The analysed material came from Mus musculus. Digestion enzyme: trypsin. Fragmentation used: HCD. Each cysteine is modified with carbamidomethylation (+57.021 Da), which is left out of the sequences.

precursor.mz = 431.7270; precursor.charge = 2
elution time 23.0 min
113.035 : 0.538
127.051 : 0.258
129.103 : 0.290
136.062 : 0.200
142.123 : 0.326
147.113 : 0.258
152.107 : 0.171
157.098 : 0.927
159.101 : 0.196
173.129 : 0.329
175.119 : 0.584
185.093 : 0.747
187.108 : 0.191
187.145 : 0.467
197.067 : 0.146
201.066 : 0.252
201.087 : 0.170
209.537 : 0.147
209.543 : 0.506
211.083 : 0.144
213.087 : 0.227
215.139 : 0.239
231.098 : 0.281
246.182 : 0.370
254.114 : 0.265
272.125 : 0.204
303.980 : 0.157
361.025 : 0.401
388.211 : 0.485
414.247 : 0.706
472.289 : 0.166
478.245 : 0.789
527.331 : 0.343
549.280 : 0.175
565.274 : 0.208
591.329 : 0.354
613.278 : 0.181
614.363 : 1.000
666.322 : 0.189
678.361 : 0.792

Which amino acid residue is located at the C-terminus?
R, arginine.

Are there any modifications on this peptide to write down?
Yes, the following: oxidation on M7.

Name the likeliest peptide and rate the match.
{"SPSLGVM[Oxidation]R": "confident"}

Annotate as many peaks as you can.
{"175.119": "y1", "478.245": "y4", "591.329": "y5", "678.361": "y6", "388.211": "y7++", "185.093": "b2", "272.125": "b3", "414.247": "y4-CH4SO", "527.331": "y5-CH4SO", "614.363": "y6-CH4SO", "254.114": "b3-H2O", "157.098": "a2"}

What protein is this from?
Fructosamine-3-kinase (Fn3k, Q9ER35), residues 298 to 305.

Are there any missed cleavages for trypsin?
No.